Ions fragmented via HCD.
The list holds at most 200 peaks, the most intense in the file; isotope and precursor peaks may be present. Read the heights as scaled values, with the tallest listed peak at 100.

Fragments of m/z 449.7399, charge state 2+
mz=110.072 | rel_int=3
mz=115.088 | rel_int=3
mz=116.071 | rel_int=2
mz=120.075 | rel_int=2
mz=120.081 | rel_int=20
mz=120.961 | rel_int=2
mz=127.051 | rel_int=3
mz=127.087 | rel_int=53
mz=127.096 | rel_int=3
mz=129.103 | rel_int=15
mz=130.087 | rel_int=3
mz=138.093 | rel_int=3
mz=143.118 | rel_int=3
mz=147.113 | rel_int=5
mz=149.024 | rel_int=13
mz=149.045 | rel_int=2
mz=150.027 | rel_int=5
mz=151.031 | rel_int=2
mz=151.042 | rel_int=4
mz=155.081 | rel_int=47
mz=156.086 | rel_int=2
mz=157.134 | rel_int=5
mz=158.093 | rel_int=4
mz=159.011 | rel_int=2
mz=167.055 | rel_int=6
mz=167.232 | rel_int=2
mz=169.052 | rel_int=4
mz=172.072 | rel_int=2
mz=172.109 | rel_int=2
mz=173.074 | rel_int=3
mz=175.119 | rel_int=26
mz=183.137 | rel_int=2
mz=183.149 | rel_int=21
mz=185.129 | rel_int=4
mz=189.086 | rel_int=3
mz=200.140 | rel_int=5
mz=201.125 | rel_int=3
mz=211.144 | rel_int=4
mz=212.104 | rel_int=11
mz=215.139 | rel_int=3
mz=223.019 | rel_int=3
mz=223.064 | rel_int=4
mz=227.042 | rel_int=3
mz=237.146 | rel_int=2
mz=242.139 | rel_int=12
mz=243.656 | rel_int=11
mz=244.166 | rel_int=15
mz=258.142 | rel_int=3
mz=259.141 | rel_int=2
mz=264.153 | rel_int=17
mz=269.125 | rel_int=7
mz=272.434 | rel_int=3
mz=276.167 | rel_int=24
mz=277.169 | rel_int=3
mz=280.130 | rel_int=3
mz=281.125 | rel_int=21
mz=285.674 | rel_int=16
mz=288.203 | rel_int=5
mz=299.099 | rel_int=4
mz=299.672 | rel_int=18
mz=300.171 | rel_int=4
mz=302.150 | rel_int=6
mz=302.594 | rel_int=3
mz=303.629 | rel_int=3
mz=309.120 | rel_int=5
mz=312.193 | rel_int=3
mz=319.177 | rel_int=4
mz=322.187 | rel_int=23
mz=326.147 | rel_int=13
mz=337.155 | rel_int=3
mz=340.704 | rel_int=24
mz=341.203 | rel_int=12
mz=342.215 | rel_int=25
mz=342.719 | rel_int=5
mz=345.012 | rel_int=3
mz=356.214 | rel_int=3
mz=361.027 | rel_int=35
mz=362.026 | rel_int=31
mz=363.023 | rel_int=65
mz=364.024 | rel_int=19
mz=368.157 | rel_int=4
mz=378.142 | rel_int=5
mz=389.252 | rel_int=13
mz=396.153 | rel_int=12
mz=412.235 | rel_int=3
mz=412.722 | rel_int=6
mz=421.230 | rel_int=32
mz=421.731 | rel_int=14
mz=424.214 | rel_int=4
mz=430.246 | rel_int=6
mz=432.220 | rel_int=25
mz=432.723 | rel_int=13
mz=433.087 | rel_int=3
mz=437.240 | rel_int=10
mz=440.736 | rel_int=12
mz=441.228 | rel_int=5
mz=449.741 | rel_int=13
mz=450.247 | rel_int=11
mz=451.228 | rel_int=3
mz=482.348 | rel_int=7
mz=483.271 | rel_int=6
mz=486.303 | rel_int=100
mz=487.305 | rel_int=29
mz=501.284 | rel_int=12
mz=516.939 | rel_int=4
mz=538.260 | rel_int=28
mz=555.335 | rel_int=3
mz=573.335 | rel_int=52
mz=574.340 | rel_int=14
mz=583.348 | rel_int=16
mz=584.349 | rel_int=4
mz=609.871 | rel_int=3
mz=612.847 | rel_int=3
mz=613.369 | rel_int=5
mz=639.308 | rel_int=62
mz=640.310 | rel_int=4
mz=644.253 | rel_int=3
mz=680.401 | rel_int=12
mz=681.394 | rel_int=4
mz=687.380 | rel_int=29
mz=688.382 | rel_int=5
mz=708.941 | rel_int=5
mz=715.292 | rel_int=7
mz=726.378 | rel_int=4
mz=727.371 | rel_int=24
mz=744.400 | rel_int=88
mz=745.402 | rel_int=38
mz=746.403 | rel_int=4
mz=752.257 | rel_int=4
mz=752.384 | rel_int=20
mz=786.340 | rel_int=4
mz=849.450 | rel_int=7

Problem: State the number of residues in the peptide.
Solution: 9 residues long.

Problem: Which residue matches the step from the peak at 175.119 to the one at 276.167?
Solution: Spacing 101.048 -> threonine (T), residue mass 101.048.

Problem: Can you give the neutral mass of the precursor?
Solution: The calculation (m/z − 1.00728) × 2 returns 897.465 Da.

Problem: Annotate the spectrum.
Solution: y1 +R (175.12); y2 +T (276.17); y3 +I (389.25); y4 +P (486.30); y4++ (243.66); y5 +S (573.34); y6 +N (687.38); y7 +G (744.40); y8++ +P (421.23); b2 +GP (155.08); b3 +G (212.10); b4 +N (326.15); y1-NH3 (158.09); y2-NH3 (259.14); y7-NH3 (727.37); y8-NH3++ (412.72); b4-NH3 (309.12); b5-NH3 (396.15); a2 (127.09); parent-H2O++ (440.74); parent-NH3++ (441.23); parent++ (449.74); internal GN (172.07); internal PI-CO (183.15); internal PI (211.14); internal IT (215.14); internal PGN (269.13); internal PIT (312.19); b2 13C (156.09); y2 13C (277.17); y8++ 13C (421.73); parent++ 13C (450.25); y4 13C (487.31); y5 13C (574.34); y6 13C (688.38); y7 13C (745.40); y7 13C2 (746.40)

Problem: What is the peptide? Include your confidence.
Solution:
- GPGNSPITR 99%

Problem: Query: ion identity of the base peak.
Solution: The identity of the m/z 486.303 peak is y4: the last 4 residues (PITR), charge 1+.